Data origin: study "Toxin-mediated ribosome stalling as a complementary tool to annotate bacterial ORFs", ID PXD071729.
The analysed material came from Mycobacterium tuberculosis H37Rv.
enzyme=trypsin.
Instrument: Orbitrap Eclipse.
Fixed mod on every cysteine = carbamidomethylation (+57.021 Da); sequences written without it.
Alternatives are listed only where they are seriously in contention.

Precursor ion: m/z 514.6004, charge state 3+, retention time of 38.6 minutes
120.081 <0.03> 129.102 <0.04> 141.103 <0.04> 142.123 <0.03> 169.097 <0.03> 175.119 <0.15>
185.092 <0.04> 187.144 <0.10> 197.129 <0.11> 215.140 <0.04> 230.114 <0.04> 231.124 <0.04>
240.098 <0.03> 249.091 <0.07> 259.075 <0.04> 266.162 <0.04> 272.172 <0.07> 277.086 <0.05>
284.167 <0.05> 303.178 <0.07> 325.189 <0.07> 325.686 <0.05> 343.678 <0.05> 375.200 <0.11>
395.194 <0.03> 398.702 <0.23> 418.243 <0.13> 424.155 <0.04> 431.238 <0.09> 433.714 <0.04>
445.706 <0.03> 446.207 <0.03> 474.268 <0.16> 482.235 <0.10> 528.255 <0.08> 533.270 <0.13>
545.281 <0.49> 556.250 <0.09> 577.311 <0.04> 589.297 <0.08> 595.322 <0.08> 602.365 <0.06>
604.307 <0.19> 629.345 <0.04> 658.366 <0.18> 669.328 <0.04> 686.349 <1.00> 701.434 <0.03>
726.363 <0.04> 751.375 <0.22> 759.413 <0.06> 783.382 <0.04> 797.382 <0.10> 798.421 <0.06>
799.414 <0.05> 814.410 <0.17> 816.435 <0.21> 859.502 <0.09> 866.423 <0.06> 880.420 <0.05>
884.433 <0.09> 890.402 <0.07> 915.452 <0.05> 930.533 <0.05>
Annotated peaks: y1 = 175.119; b2 = 266.162; y2 = 303.178; y3 = 431.238; b8-H2O^2 = 433.714; b4 = 482.235; y4-NH3 = 528.255; y4 = 545.281; b5-H2O = 577.311; b5 = 595.322; y5 = 658.366; b6 = 726.363; y6 = 759.413; b7 = 783.382; y7-H2O = 798.421; y7-NH3 = 799.414; y7 = 816.435; b8-H2O = 866.423; b8 = 884.433
Peptide: KHSEIMGTINQQR, probability 99%
PTMs: none
Formula: C63H108N22O21S
Bond coverage: 10 of 12
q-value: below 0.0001
Source protein: Cell wall synthesis protein Wag31 (wag31, P9WMU1)
Position in protein: 190-202
Protein's organism: Mycobacterium tuberculosis